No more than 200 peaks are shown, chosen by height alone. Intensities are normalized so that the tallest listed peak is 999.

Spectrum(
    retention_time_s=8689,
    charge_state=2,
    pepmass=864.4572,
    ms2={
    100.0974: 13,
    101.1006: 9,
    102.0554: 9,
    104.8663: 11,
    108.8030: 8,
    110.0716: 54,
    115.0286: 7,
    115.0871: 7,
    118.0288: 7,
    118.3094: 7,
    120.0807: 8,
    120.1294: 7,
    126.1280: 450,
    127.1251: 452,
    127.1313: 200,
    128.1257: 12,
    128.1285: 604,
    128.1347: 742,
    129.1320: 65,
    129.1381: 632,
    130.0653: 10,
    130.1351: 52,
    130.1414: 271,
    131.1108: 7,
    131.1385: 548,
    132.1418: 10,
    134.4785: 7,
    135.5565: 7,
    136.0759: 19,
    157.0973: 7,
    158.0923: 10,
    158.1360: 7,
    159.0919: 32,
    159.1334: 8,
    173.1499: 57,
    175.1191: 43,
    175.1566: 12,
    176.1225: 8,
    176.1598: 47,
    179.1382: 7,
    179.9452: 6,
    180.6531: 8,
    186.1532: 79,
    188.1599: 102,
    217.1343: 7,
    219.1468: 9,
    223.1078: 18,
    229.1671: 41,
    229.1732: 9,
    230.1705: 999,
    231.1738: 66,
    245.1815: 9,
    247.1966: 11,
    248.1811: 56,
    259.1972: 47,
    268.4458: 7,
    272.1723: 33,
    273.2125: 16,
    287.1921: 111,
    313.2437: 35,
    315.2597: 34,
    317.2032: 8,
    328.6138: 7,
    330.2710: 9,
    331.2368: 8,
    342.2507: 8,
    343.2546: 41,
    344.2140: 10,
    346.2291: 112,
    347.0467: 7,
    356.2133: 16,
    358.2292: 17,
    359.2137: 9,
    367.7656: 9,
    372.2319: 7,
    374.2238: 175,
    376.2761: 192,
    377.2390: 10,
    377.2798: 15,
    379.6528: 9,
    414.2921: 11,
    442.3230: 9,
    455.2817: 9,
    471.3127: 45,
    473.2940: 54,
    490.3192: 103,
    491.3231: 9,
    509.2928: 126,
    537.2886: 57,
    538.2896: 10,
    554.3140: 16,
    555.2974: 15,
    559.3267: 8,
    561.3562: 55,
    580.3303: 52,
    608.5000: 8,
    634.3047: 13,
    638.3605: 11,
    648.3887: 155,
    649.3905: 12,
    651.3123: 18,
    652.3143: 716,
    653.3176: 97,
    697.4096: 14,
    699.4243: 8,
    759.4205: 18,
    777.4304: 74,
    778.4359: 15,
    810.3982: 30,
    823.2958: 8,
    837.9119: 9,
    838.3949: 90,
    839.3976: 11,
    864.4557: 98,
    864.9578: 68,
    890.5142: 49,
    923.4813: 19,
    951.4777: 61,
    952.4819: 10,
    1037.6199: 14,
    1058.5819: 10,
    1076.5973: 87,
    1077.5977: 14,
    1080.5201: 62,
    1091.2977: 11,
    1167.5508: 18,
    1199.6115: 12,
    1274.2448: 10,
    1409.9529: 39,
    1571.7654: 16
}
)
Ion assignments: 376.2761 -> y1, 490.3192 -> y2, 561.3562 -> y3, 648.3887 -> y4, 777.4304 -> y5, 890.5142 -> y6, 1076.5973 -> y7, 287.1921 -> b1, 374.2238 -> b2, 537.2886 -> b3, 652.3143 -> b4, 838.3949 -> b5, 951.4777 -> b6, 1080.5201 -> b7, 1167.5508 -> b8, 473.2940 -> y2-NH3, 759.4205 -> y5-H2O, 1058.5819 -> y7-H2O, 356.2133 -> b2-H2O, 634.3047 -> b4-H2O, 259.1972 -> a1, 346.2291 -> a2, 509.2928 -> a3, 810.3982 -> a5, 923.4813 -> a6, 864.4557 -> precursor^2, 102.0554 -> imm E, 136.0759 -> imm Y, 159.0919 -> imm W, 230.1705 -> cleaved tag, 126.1280 -> reporter ion, 127.1251 -> reporter ion, 127.1313 -> reporter ion, 128.1257 -> reporter ion, 128.1285 -> reporter ion, 128.1347 -> reporter ion, 129.1320 -> reporter ion, 129.1381 -> reporter ion, 130.1351 -> reporter ion, 130.1414 -> reporter ion, 131.1385 -> reporter ion, 132.1418 -> reporter ion isotope, 231.1738 -> cleaved tag isotope, 377.2798 -> y1 isotope, 491.3231 -> y2 isotope, 538.2896 -> b3 isotope, 649.3905 -> y4 isotope, 653.3176 -> b4 isotope, 778.4359 -> y5 isotope, 839.3976 -> b5 isotope, 864.9578 -> precursor^2 isotope, 952.4819 -> b6 isotope, 1077.5977 -> y7 isotope
Best hit: [+229.1629]-GSYDWLESANK[+229.1629]
Confidence: 99%
Modified residues: a TMT 6/10/11-plex tag on the N-terminus and a TMT 6/10/11-plex tag on K11
Molecular formula: C72[13C]8H120N16[15N]2O24
Precursor mass error: +3.8 ppm
Cleavages seen: 10 of 10
Source protein: Putative ABC transporter (EMIHUDRAFT_438642, R1BBE1)
Precursor neutral mass: 1726.900 Da

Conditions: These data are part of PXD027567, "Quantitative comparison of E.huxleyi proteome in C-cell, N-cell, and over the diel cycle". Sampled organism(s): Emiliania huxleyi. Proteolysis: trypsin. Which instrument and fragmentation? Q Exactive HF and HCD.